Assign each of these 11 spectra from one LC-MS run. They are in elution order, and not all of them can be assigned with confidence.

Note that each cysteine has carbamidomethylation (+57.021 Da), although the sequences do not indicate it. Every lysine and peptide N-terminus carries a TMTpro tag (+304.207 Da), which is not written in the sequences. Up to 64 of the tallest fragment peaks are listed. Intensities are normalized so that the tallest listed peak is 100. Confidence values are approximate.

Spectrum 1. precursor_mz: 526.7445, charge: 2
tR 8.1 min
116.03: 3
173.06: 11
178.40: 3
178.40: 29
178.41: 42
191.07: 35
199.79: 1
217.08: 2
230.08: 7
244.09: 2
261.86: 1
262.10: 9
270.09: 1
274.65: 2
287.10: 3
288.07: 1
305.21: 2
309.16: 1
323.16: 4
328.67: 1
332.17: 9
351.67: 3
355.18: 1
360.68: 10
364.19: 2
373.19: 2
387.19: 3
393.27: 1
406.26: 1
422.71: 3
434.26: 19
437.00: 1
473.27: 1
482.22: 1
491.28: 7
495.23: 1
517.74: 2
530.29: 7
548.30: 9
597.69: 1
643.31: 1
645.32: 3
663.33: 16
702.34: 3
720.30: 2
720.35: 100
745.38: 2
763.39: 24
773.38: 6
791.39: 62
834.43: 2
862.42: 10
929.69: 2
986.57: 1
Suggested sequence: EGGDGAAGD 99%
Elemental formula: C35[13C]7H66N10[15N]2O19; Cleavages seen: 7 of 8; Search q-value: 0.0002; Taxon: Homo sapiens; Observed mass: 1051.474 Da
Ions assigned:
116.03: 3 y1-H2O
173.06: 11 y2-H2O
178.40: 3 unassigned
178.40: 29 unassigned
178.41: 42 unassigned
191.07: 35 y2
199.79: 1 unassigned
217.08: 2 unassigned
230.08: 7 int(GGD)
244.09: 2 y3-H2O
261.86: 1 unassigned
262.10: 9 y3
270.09: 1 unassigned
274.65: 2 unassigned
287.10: 3 int(GGDG)
288.07: 1 unassigned
305.21: 2 tag ion
309.16: 1 unassigned
323.16: 4 unassigned
328.67: 1 unassigned
332.17: 9 unassigned
351.67: 3 unassigned
355.18: 1 unassigned
360.68: 10 unassigned
364.19: 2 unassigned
373.19: 2 unassigned
387.19: 3 unassigned
393.27: 1 unassigned
406.26: 1 a1
422.71: 3 unassigned
434.26: 19 b1
437.00: 1 unassigned
473.27: 1 b2-H2O
482.22: 1 unassigned
491.28: 7 b2
495.23: 1 unassigned
517.74: 2 prec-H2O(2+)
530.29: 7 b3-H2O
548.30: 9 b3
597.69: 1 unassigned
643.31: 1 unassigned
645.32: 3 b4-H2O
663.33: 16 b4
702.34: 3 b5-H2O
720.30: 2 unassigned
720.35: 100 b5
745.38: 2 unassigned
763.39: 24 a6
773.38: 6 b6-H2O
791.39: 62 b6
834.43: 2 a7
862.42: 10 b7
929.69: 2 unassigned
986.57: 1 unassigned

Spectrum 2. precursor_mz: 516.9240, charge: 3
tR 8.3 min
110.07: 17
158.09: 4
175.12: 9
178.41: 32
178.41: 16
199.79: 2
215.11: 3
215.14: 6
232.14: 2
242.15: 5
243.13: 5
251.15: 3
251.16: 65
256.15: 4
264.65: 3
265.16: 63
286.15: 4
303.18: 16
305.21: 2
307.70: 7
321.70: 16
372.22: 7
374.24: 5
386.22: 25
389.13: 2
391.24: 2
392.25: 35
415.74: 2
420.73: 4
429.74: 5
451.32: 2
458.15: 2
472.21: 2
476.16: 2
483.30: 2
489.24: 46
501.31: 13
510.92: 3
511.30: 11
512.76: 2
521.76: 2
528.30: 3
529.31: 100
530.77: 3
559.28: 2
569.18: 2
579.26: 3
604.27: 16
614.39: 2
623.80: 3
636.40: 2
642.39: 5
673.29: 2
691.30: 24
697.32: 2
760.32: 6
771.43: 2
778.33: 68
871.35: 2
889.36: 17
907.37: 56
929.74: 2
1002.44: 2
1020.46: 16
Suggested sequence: SHLESSDGEAGR 99%
Elemental formula: C56[13C]7H102N18[15N]2O25; Cleavages seen: 11 of 11; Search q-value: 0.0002; Taxon: Homo sapiens; Observed mass: 1547.750 Da
Ions assigned:
110.07: 17 imm H
158.09: 4 y1-NH3
175.12: 9 y1
178.41: 32 unassigned
178.41: 16 unassigned
199.79: 2 unassigned
215.11: 3 y2-NH3
215.14: 6 int(LE-CO)
232.14: 2 y2
242.15: 5 unassigned
243.13: 5 int(LE)
251.15: 3 int(HL)
251.16: 65 unassigned
256.15: 4 b2-H2O(2+)
264.65: 3 unassigned
265.16: 63 b2(2+)
286.15: 4 y3-NH3
303.18: 16 y3
305.21: 2 tag ion
307.70: 7 unassigned
321.70: 16 b3(2+)
372.22: 7 unassigned
374.24: 5 unassigned
386.22: 25 b4(2+)
389.13: 2 int(SDGE)
391.24: 2 unassigned
392.25: 35 b1
415.74: 2 unassigned
420.73: 4 b5-H2O(2+)
429.74: 5 b5(2+)
451.32: 2 unassigned
458.15: 2 unassigned
472.21: 2 y5-NH3
476.16: 2 unassigned
483.30: 2 unassigned
489.24: 46 y5
501.31: 13 a2
510.92: 3 prec-H2O(3+)
511.30: 11 b2-H2O
512.76: 2 unassigned
521.76: 2 b7-H2O(2+)
528.30: 3 unassigned
529.31: 100 b2
530.77: 3 b7(2+)
559.28: 2 b8(2+)
569.18: 2 unassigned
579.26: 3 y11(2+)
604.27: 16 y6
614.39: 2 a3
623.80: 3 b9(2+)
636.40: 2 unassigned
642.39: 5 b3
673.29: 2 y7-H2O
691.30: 24 y7
697.32: 2 unassigned
760.32: 6 y8-H2O
771.43: 2 b4
778.33: 68 y8
871.35: 2 unassigned
889.36: 17 y9-H2O
907.37: 56 y9
929.74: 2 unassigned
1002.44: 2 y10-H2O
1020.46: 16 y10

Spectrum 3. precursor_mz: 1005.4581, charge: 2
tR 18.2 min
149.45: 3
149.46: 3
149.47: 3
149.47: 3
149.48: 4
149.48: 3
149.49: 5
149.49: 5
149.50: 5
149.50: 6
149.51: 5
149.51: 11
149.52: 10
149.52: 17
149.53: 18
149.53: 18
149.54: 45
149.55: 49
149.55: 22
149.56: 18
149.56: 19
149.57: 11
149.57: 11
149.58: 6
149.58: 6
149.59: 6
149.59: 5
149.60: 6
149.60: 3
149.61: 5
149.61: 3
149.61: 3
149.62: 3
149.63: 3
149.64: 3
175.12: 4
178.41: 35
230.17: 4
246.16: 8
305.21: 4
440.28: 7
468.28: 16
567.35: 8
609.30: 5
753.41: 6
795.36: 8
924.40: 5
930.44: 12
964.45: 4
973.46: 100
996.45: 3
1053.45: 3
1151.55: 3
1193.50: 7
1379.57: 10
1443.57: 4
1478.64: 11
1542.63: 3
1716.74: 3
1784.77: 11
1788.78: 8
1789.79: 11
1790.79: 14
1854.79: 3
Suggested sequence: YVGEGM(ox)EEGEFSEAR 90%
Elemental formula: C79[13C]7H129N19[15N]2O32S; Cleavages seen: 9 of 14; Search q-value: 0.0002; Observed mass: 2008.902 Da
Ions assigned:
149.45: 3 unassigned
149.46: 3 unassigned
149.47: 3 unassigned
149.47: 3 unassigned
149.48: 4 unassigned
149.48: 3 unassigned
149.49: 5 unassigned
149.49: 5 unassigned
149.50: 5 unassigned
149.50: 6 unassigned
149.51: 5 unassigned
149.51: 11 unassigned
149.52: 10 unassigned
149.52: 17 unassigned
149.53: 18 unassigned
149.53: 18 unassigned
149.54: 45 unassigned
149.55: 49 unassigned
149.55: 22 unassigned
149.56: 18 unassigned
149.56: 19 unassigned
149.57: 11 unassigned
149.57: 11 unassigned
149.58: 6 unassigned
149.58: 6 unassigned
149.59: 6 unassigned
149.59: 5 unassigned
149.60: 6 unassigned
149.60: 3 unassigned
149.61: 5 unassigned
149.61: 3 unassigned
149.61: 3 unassigned
149.62: 3 unassigned
149.63: 3 unassigned
149.64: 3 unassigned
175.12: 4 y1
178.41: 35 unassigned
230.17: 4 unassigned
246.16: 8 y2
305.21: 4 tag ion
440.28: 7 a1
468.28: 16 b1
567.35: 8 b2
609.30: 5 y5
753.41: 6 b4
795.36: 8 y7
924.40: 5 y8
930.44: 12 unassigned
964.45: 4 unassigned
973.46: 100 prec-CH4SO(2+)
996.45: 3 prec-H2O(2+)
1053.45: 3 y9
1151.55: 3 b8-CH4SO
1193.50: 7 y11-CH4SO
1379.57: 10 y13-CH4SO
1443.57: 4 y13
1478.64: 11 y14-CH4SO
1542.63: 3 y14
1716.74: 3 unassigned
1784.77: 11 unassigned
1788.78: 8 unassigned
1789.79: 11 unassigned
1790.79: 14 unassigned
1854.79: 3 unassigned

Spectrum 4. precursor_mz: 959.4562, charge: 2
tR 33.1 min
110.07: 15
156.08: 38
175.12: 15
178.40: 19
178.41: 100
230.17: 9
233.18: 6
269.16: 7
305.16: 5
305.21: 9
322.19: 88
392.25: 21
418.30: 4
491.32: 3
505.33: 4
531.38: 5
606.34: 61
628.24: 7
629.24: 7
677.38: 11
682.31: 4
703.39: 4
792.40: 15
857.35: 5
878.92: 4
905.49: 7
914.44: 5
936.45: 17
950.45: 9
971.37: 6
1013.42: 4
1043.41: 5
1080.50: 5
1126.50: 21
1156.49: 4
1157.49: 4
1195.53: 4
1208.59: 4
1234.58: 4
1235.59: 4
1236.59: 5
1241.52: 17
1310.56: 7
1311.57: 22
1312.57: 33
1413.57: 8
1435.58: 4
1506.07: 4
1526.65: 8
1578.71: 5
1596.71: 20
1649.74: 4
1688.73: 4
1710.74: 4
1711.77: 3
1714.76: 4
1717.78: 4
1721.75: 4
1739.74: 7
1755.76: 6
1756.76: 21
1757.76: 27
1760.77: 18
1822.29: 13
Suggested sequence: SLGDDISS(fo)ETSGDFR 45%; or SLGDDIS(fo)SETSGDFR 40%
Taxon: Homo sapiens; Observed mass: 1916.898 Da
Ions assigned (best match):
110.07: 15 unassigned
156.08: 38 unassigned
175.12: 15 y1
178.40: 19 unassigned
178.41: 100 unassigned
230.17: 9 unassigned
233.18: 6 unassigned
269.16: 7 unassigned
305.16: 5 y2-NH3
305.21: 9 tag ion
322.19: 88 y2
392.25: 21 b1
418.30: 4 unassigned
491.32: 3 unassigned
505.33: 4 b2
531.38: 5 unassigned
606.34: 61 unassigned
628.24: 7 unassigned
629.24: 7 unassigned
677.38: 11 b4
682.31: 4 y6
703.39: 4 unassigned
792.40: 15 b5
857.35: 5 unassigned
878.92: 4 unassigned
905.49: 7 b6
914.44: 5 unassigned
936.45: 17 unassigned
950.45: 9 prec-H2O(2+)
971.37: 6 unassigned
1013.42: 4 y9
1043.41: 5 unassigned
1080.50: 5 unassigned
1126.50: 21 y10
1156.49: 4 unassigned
1157.49: 4 unassigned
1195.53: 4 unassigned
1208.59: 4 a9
1234.58: 4 unassigned
1235.59: 4 unassigned
1236.59: 5 b9
1241.52: 17 y11
1310.56: 7 unassigned
1311.57: 22 unassigned
1312.57: 33 unassigned
1413.57: 8 y13
1435.58: 4 unassigned
1506.07: 4 unassigned
1526.65: 8 y14
1578.71: 5 b13-H2O
1596.71: 20 b13
1649.74: 4 unassigned
1688.73: 4 unassigned
1710.74: 4 unassigned
1711.77: 3 unassigned
1714.76: 4 unassigned
1717.78: 4 unassigned
1721.75: 4 unassigned
1739.74: 7 unassigned
1755.76: 6 unassigned
1756.76: 21 unassigned
1757.76: 27 unassigned
1760.77: 18 unassigned
1822.29: 13 unassigned

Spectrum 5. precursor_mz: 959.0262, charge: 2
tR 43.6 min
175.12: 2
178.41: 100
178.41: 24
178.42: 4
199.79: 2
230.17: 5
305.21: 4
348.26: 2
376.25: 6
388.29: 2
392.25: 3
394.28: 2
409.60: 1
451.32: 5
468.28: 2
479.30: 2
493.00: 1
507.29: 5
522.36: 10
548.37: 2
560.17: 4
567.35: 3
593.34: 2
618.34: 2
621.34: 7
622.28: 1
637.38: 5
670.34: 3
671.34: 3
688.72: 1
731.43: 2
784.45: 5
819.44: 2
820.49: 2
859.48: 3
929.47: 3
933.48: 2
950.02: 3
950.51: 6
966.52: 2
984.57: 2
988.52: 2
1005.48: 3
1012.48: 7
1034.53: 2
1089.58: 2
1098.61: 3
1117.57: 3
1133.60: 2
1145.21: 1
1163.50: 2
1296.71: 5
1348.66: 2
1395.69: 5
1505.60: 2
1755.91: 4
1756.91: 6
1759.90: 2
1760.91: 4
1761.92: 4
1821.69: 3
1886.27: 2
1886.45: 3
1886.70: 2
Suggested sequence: AMNPTNTVFDAK 99%
Elemental formula: C72[13C]14H139N17[15N]4O25S; Cleavages seen: 10 of 11; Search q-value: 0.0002; Taxon: Homo sapiens; Observed mass: 1916.038 Da
Ions assigned:
175.12: 2 unassigned
178.41: 100 unassigned
178.41: 24 unassigned
178.42: 4 unassigned
199.79: 2 unassigned
230.17: 5 unassigned
305.21: 4 tag ion
348.26: 2 a1
376.25: 6 b1
388.29: 2 unassigned
392.25: 3 unassigned
394.28: 2 unassigned
409.60: 1 unassigned
451.32: 5 y1
468.28: 2 unassigned
479.30: 2 a2
493.00: 1 unassigned
507.29: 5 b2
522.36: 10 y2
548.37: 2 unassigned
560.17: 4 unassigned
567.35: 3 unassigned
593.34: 2 a3
618.34: 2 unassigned
621.34: 7 b3
622.28: 1 unassigned
637.38: 5 y3
670.34: 3 unassigned
671.34: 3 unassigned
688.72: 1 unassigned
731.43: 2 unassigned
784.45: 5 y4
819.44: 2 b5
820.49: 2 unassigned
859.48: 3 unassigned
929.47: 3 unassigned
933.48: 2 b6
950.02: 3 prec-H2O(2+)
950.51: 6 prec-NH3(2+)
966.52: 2 unassigned
984.57: 2 y6
988.52: 2 unassigned
1005.48: 3 unassigned
1012.48: 7 unassigned
1034.53: 2 b7
1089.58: 2 unassigned
1098.61: 3 y7
1117.57: 3 unassigned
1133.60: 2 b8
1145.21: 1 unassigned
1163.50: 2 unassigned
1296.71: 5 y9
1348.66: 2 unassigned
1395.69: 5 b10
1505.60: 2 unassigned
1755.91: 4 unassigned
1756.91: 6 unassigned
1759.90: 2 unassigned
1760.91: 4 unassigned
1761.92: 4 unassigned
1821.69: 3 unassigned
1886.27: 2 unassigned
1886.45: 3 unassigned
1886.70: 2 unassigned

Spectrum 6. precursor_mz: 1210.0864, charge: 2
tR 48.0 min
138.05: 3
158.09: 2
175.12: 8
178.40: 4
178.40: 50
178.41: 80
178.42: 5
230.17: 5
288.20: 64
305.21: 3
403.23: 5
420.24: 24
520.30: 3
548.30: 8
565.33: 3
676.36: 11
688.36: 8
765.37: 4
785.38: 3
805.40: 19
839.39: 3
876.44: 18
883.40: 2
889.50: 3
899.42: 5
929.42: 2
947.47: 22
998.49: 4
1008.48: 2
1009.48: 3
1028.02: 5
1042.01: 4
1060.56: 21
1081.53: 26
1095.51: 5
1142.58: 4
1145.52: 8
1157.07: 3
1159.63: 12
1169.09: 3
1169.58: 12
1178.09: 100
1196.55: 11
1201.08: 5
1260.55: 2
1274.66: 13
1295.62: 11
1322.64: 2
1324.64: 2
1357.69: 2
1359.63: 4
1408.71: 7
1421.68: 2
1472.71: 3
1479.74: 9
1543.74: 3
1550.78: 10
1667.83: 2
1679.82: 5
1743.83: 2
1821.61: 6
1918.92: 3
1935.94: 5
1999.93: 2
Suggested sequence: DQQEAALVDM(ox)VND(-h2o)GVEDLR 90%
Elemental formula: C94[13C]7H164N26[15N]2O38S; Cleavages seen: 16 of 18; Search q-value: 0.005; Taxon: Homo sapiens; Observed mass: 2418.158 Da
Ions assigned:
138.05: 3 unassigned
158.09: 2 y1-NH3
175.12: 8 y1
178.40: 4 unassigned
178.40: 50 unassigned
178.41: 80 unassigned
178.42: 5 unassigned
230.17: 5 unassigned
288.20: 64 y2
305.21: 3 tag ion
403.23: 5 y3
420.24: 24 b1
520.30: 3 a2
548.30: 8 b2
565.33: 3 unassigned
676.36: 11 b3
688.36: 8 y6
765.37: 4 unassigned
785.38: 3 y7
805.40: 19 b4
839.39: 3 unassigned
876.44: 18 b5
883.40: 2 unassigned
889.50: 3 unassigned
899.42: 5 y8
929.42: 2 unassigned
947.47: 22 b6
998.49: 4 y9
1008.48: 2 unassigned
1009.48: 3 unassigned
1028.02: 5 unassigned
1042.01: 4 unassigned
1060.56: 21 b7
1081.53: 26 y10-CH4SO
1095.51: 5 unassigned
1142.58: 4 unassigned
1145.52: 8 y10
1157.07: 3 unassigned
1159.63: 12 b8
1169.09: 3 unassigned
1169.58: 12 unassigned
1178.09: 100 prec-CH4SO(2+)
1196.55: 11 y11-CH4SO
1201.08: 5 prec-H2O(2+)
1260.55: 2 y11
1274.66: 13 b9
1295.62: 11 y12-CH4SO
1322.64: 2 unassigned
1324.64: 2 unassigned
1357.69: 2 b10-CH4SO
1359.63: 4 y12
1408.71: 7 y13-CH4SO
1421.68: 2 b10
1472.71: 3 y13
1479.74: 9 y14-CH4SO
1543.74: 3 y14
1550.78: 10 y15-CH4SO
1667.83: 2 unassigned
1679.82: 5 y16-CH4SO
1743.83: 2 y16
1821.61: 6 unassigned
1918.92: 3 unassigned
1935.94: 5 y18-CH4SO
1999.93: 2 y18

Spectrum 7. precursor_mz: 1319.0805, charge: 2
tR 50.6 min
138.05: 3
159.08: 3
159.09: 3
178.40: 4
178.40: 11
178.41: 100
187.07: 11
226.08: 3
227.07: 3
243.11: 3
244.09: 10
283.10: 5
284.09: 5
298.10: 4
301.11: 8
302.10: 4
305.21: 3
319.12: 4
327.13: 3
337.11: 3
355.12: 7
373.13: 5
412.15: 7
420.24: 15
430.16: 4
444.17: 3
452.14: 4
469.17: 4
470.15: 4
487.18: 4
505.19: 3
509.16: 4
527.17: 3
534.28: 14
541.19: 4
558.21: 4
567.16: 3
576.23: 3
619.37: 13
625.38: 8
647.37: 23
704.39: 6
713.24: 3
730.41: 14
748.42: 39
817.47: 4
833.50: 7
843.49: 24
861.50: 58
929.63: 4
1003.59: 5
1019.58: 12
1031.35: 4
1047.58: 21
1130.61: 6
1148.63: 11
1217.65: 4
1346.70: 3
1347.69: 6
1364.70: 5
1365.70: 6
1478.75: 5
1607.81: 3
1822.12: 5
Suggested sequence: none found
Observed mass: 2636.146 Da

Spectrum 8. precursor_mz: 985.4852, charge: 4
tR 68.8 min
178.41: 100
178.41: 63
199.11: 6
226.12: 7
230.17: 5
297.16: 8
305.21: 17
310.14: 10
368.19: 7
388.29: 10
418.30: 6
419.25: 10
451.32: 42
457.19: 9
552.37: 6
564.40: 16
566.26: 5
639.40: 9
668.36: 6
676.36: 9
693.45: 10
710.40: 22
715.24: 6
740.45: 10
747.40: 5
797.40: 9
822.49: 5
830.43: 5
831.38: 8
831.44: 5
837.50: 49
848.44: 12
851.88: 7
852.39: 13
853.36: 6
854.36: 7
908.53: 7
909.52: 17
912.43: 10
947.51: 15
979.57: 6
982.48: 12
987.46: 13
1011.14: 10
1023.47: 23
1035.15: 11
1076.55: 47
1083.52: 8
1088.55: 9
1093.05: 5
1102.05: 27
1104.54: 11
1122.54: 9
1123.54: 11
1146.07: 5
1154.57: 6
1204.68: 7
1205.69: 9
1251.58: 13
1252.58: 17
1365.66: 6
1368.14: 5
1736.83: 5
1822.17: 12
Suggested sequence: IYEPTEEECEWKPDEEDEISEELK 90%
Elemental formula: C154[13C]21H267N31[15N]6O62S; Cleavages seen: 9 of 23; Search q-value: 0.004; Taxon: Homo sapiens; Observed mass: 3937.912 Da
Ions assigned:
178.41: 100 unassigned
178.41: 63 unassigned
199.11: 6 unassigned
226.12: 7 unassigned
230.17: 5 unassigned
297.16: 8 unassigned
305.21: 17 tag ion
310.14: 10 unassigned
368.19: 7 unassigned
388.29: 10 unassigned
418.30: 6 b1
419.25: 10 unassigned
451.32: 42 y1
457.19: 9 int(EPTE)
552.37: 6 unassigned
564.40: 16 y2
566.26: 5 unassigned
639.40: 9 unassigned
668.36: 6 unassigned
676.36: 9 unassigned
693.45: 10 y3
710.40: 22 b3
715.24: 6 int(PDEEDE)
740.45: 10 unassigned
747.40: 5 unassigned
797.40: 9 unassigned
822.49: 5 y4
830.43: 5 unassigned
831.38: 8 unassigned
831.44: 5 unassigned
837.50: 49 unassigned
848.44: 12 unassigned
851.88: 7 unassigned
852.39: 13 unassigned
853.36: 6 unassigned
854.36: 7 unassigned
908.53: 7 unassigned
909.52: 17 y5
912.43: 10 unassigned
947.51: 15 unassigned
979.57: 6 unassigned
982.48: 12 unassigned
987.46: 13 unassigned
1011.14: 10 y19(3+)
1023.47: 23 unassigned
1035.15: 11 unassigned
1076.55: 47 y13-NH3(2+)
1083.52: 8 unassigned
1088.55: 9 unassigned
1093.05: 5 b12-H2O(2+)
1102.05: 27 b12(2+)
1104.54: 11 unassigned
1122.54: 9 unassigned
1123.54: 11 unassigned
1146.07: 5 unassigned
1154.57: 6 unassigned
1204.68: 7 unassigned
1205.69: 9 unassigned
1251.58: 13 unassigned
1252.58: 17 unassigned
1365.66: 6 unassigned
1368.14: 5 unassigned
1736.83: 5 y12
1822.17: 12 unassigned

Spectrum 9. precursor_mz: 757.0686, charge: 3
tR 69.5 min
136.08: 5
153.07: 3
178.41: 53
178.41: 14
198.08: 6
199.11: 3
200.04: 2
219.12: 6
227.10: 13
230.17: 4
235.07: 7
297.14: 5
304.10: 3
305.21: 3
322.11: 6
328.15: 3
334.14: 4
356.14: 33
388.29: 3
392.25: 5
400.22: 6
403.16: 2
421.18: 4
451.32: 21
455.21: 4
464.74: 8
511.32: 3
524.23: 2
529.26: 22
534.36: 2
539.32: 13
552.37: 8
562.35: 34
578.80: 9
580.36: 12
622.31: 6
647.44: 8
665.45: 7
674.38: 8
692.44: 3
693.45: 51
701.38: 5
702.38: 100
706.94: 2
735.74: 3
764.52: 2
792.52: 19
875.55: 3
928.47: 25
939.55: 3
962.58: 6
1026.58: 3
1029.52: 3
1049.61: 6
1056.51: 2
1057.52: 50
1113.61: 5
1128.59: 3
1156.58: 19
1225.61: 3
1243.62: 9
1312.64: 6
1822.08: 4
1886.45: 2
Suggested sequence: SFYPEEVSSM(ox)VLT(fo)K 85%
Elemental formula: C90[13C]14H163N17[15N]4O32S; Cleavages seen: 12 of 13; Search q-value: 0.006; Taxon: Homo sapiens; Observed mass: 2268.184 Da
Ions assigned:
136.08: 5 imm Y
153.07: 3 unassigned
178.41: 53 unassigned
178.41: 14 unassigned
198.08: 6 unassigned
199.11: 3 int(PE-CO)
200.04: 2 unassigned
219.12: 6 unassigned
227.10: 13 int(PE)
230.17: 4 unassigned
235.07: 7 int(SM(ox))
297.14: 5 unassigned
304.10: 3 int(SSM(ox)-H2O)
305.21: 3 tag ion
322.11: 6 int(SSM(ox))
328.15: 3 unassigned
334.14: 4 int(SM(ox)V)
356.14: 33 int(PEE)
388.29: 3 unassigned
392.25: 5 b1
400.22: 6 unassigned
403.16: 2 unassigned
421.18: 4 int(VSSM(ox))
451.32: 21 y1
455.21: 4 int(PEEV)
464.74: 8 unassigned
511.32: 3 a2
524.23: 2 unassigned
529.26: 22 unassigned
534.36: 2 unassigned
539.32: 13 b2
552.37: 8 unassigned
562.35: 34 y2-H2O
578.80: 9 unassigned
580.36: 12 y2
622.31: 6 unassigned
647.44: 8 unassigned
665.45: 7 unassigned
674.38: 8 a3
692.44: 3 unassigned
693.45: 51 y3
701.38: 5 unassigned
702.38: 100 b3
706.94: 2 unassigned
735.74: 3 prec-CH4SO(3+)
764.52: 2 unassigned
792.52: 19 y4
875.55: 3 y5-CH4SO
928.47: 25 b5
939.55: 3 y5
962.58: 6 y6-CH4SO
1026.58: 3 y6
1029.52: 3 a6
1049.61: 6 y7-CH4SO
1056.51: 2 unassigned
1057.52: 50 b6
1113.61: 5 y7
1128.59: 3 a7
1156.58: 19 b7
1225.61: 3 b8-H2O
1243.62: 9 b8
1312.64: 6 b9-H2O
1822.08: 4 unassigned
1886.45: 2 unassigned

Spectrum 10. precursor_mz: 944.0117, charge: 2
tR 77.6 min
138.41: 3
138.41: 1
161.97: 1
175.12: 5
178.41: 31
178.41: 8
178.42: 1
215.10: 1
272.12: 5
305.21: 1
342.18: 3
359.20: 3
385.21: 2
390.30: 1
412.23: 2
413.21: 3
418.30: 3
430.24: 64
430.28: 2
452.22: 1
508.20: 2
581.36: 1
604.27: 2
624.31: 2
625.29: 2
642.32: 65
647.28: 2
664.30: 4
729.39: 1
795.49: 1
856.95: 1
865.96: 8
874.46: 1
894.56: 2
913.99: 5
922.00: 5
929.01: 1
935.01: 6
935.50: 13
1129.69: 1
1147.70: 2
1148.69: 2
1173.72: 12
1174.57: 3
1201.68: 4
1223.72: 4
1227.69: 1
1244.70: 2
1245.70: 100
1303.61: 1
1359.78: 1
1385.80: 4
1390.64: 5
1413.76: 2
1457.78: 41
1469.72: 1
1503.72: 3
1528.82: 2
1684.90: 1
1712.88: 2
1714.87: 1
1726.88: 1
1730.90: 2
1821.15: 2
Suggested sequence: LYTLVLTDPDAPSR and a sodium ion in place of a proton (+21.982 Da), position not fixed by the fragments 90%
Taxon: Homo sapiens; Observed mass: 1886.009 Da
Ions assigned:
138.41: 3 unassigned
138.41: 1 unassigned
161.97: 1 unassigned
175.12: 5 y1
178.41: 31 unassigned
178.41: 8 unassigned
178.42: 1 unassigned
215.10: 1 unassigned
272.12: 5 unassigned
305.21: 1 tag ion
342.18: 3 y3-NH3
359.20: 3 y3
385.21: 2 unassigned
390.30: 1 a1
412.23: 2 y4-H2O
413.21: 3 y4-NH3
418.30: 3 b1
430.24: 64 y4
430.28: 2 unassigned
452.22: 1 unassigned
508.20: 2 unassigned
581.36: 1 b2
604.27: 2 unassigned
624.31: 2 y6-H2O
625.29: 2 y6-NH3
642.32: 65 y6
647.28: 2 unassigned
664.30: 4 unassigned
729.39: 1 unassigned
795.49: 1 b4
856.95: 1 unassigned
865.96: 8 unassigned
874.46: 1 unassigned
894.56: 2 b5
913.99: 5 unassigned
922.00: 5 unassigned
929.01: 1 unassigned
935.01: 6 prec-H2O(2+)
935.50: 13 prec-NH3(2+)
1129.69: 1 unassigned
1147.70: 2 unassigned
1148.69: 2 unassigned
1173.72: 12 unassigned
1174.57: 3 unassigned
1201.68: 4 unassigned
1223.72: 4 unassigned
1227.69: 1 b8-H2O
1244.70: 2 unassigned
1245.70: 100 b8
1303.61: 1 unassigned
1359.78: 1 unassigned
1385.80: 4 unassigned
1390.64: 5 unassigned
1413.76: 2 unassigned
1457.78: 41 b10
1469.72: 1 y13
1503.72: 3 unassigned
1528.82: 2 b11
1684.90: 1 unassigned
1712.88: 2 unassigned
1714.87: 1 unassigned
1726.88: 1 unassigned
1730.90: 2 unassigned
1821.15: 2 unassigned

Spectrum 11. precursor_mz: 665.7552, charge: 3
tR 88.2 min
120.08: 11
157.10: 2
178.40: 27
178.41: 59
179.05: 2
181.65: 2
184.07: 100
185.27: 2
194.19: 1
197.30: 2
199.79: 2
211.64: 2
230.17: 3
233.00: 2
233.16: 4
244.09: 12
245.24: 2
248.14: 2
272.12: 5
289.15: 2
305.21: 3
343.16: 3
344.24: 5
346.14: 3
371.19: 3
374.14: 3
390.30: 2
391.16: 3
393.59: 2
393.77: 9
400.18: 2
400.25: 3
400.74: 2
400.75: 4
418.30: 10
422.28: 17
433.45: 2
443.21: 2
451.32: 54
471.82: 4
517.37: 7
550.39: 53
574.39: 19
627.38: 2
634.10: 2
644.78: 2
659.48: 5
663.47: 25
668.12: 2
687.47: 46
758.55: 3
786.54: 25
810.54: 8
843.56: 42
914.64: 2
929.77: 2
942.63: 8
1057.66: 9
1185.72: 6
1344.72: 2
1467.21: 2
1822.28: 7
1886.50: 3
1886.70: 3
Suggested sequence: IVGLVGVDQFLVK 99%
Elemental formula: C82[13C]14H161N17[15N]4O23; Cleavages seen: 12 of 12; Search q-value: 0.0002; Taxon: Homo sapiens; Observed mass: 1994.244 Da
Ions assigned:
120.08: 11 imm F
157.10: 2 int(VG)
178.40: 27 unassigned
178.41: 59 unassigned
179.05: 2 unassigned
181.65: 2 unassigned
184.07: 100 unassigned
185.27: 2 unassigned
194.19: 1 unassigned
197.30: 2 unassigned
199.79: 2 unassigned
211.64: 2 unassigned
230.17: 3 unassigned
233.00: 2 unassigned
233.16: 4 unassigned
244.09: 12 int(DQ)
245.24: 2 unassigned
248.14: 2 unassigned
272.12: 5 int(GVD)
289.15: 2 unassigned
305.21: 3 tag ion
343.16: 3 int(VDQ)
344.24: 5 unassigned
346.14: 3 unassigned
371.19: 3 int(VGVD)
374.14: 3 unassigned
390.30: 2 a1
391.16: 3 int(DQF)
393.59: 2 unassigned
393.77: 9 unassigned
400.18: 2 int(GVDQ)
400.25: 3 unassigned
400.74: 2 unassigned
400.75: 4 unassigned
418.30: 10 b1
422.28: 17 unassigned
433.45: 2 unassigned
443.21: 2 unassigned
451.32: 54 y1
471.82: 4 unassigned
517.37: 7 b2
550.39: 53 y2
574.39: 19 b3
627.38: 2 unassigned
634.10: 2 unassigned
644.78: 2 unassigned
659.48: 5 a4
663.47: 25 y3
668.12: 2 unassigned
687.47: 46 b4
758.55: 3 a5
786.54: 25 b5
810.54: 8 y4
843.56: 42 b6
914.64: 2 a7
929.77: 2 unassigned
942.63: 8 b7
1057.66: 9 b8
1185.72: 6 b9
1344.72: 2 unassigned
1467.21: 2 unassigned
1822.28: 7 unassigned
1886.50: 3 unassigned
1886.70: 3 unassigned

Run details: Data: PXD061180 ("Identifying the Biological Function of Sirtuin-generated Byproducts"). Taxonomy: Homo sapiens. Conditions of this sample: strain: HCT116; material: cell lysate; extract: soluble fraction after 48-58 °C heat gradient; multiplexed treatments: water control, O-acetyl-ADP-ribose, ADP-ribose, nicotinamide, NAD, AMP (1 mM each). Proteins were cut into peptides with trypsin. The instrument in this experiment was Orbitrap Fusion Lumos; ions were fragmented by HCD.